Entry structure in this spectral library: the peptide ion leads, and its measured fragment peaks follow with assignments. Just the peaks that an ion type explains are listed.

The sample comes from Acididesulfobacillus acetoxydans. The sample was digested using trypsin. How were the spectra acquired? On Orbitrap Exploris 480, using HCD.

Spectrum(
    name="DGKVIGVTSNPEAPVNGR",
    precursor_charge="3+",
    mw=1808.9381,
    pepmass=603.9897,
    peaks={542.307: (100, "y5"), 839.443: (71, "y8"), 613.344: (66, "y6"), 420.224: (49, "y8^2"), 669.396: (27, "b7"), 742.384: (25, "y7"), 227.104: (23, "int(PE)"), 411.220: (19, "y8-H2O^2"), 971.517: (17, "b10"), 271.658: (17, "y5^2"), 570.330: (14, "b6"), 298.143: (14, "int(PEA)"), 513.305: (14, "b5"), 400.222: (13, "b4"), 199.109: (12, "int(PE-CO)"), 346.184: (9, "y3"), 283.143: (8, "b3-H2O"), 175.120: (8, "y1"), 301.152: (7, "b3"), 724.383: (7, "y7-H2O"), 770.444: (7, "b8"), 477.252: (6, "y9^2")}
)
ID confidence: 0.99